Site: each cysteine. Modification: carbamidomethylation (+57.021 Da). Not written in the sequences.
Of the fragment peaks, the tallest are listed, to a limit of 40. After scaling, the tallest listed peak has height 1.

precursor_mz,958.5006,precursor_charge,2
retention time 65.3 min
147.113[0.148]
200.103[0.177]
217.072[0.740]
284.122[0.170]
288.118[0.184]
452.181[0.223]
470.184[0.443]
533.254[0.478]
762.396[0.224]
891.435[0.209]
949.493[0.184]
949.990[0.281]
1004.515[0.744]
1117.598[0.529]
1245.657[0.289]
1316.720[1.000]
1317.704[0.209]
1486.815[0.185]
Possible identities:
  QATEGLAQLIETKGDDVK, near certain, 99%
Elemental formula: C81H138N22O31 | Calculated mass: 1914.9898 Da | Error: -1.7 ppm | Protein: Phosphoglucomutase (IGS65_002860, A0AAX1K4R5) | Location: 65-82 | Protein's organism: Streptococcus mutans
Assigned peaks: 147.113 is y1 | 200.103 is b2 | 284.122 is b3-NH3 | 288.118 is int. TEG | 470.184 is b5-NH3 | 533.254 is y5 | 762.396 is y7 | 891.435 is y8 | 949.493 is p-H2O^2 | 949.990 is p-NH3^2 | 1004.515 is y9 | 1117.598 is y10 | 1245.657 is y11 | 1316.720 is y12 | 1486.815 is y14

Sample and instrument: Taxonomy: Streptococcus mutans serotype C. Recorded for this sample: material: cytoplasmic membrane; medium: Terleckyj defined medium; genotype: srtA deletion. Digestion was done with trypsin. The data come from Q Exactive HF.